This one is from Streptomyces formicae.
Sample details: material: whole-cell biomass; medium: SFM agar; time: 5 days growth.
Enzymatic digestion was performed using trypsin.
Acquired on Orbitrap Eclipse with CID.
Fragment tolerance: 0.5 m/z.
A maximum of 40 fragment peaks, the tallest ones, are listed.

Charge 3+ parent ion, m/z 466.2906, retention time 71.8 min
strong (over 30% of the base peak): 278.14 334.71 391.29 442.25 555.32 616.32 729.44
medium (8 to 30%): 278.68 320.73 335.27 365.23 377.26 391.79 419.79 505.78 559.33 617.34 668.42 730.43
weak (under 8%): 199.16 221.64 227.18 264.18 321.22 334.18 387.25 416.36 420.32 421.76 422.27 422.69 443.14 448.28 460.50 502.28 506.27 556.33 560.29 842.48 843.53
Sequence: [+304.2071]-HLLLGGDVLR
How sure: very high, 99%
Mods: a TMTpro tag on the N-terminus
Molecular formula: C57[13C]7H110N16[15N]2O16
Calculated mass: 1395.8523 Da
Matched intensity: 83%
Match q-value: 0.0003
From protein: Carrier domain-containing protein (KY5_2298c, A0A291Q723)
Taxon: Streptomyces formicae
Observed mass: 1395.850 Da
Peak assignments:
387.25	y_3
502.28	y_4
559.33	y_5
616.32	y_6
729.44	y_7
365.23	y_7^2
842.48	y_8
421.76	y_8^2
442.25	b_1
221.64	b_1^2
278.14	b_2^2
668.42	b_3
334.71	b_3^2
391.29	b_4^2
419.79	b_5^2
448.28	b_6^2
505.78	b_7^2
555.32	b_2 or b_8^2
443.14	b_1+i
560.29	y_5+i
617.34	y_6+i
730.43	y_7+i
843.53	y_8+i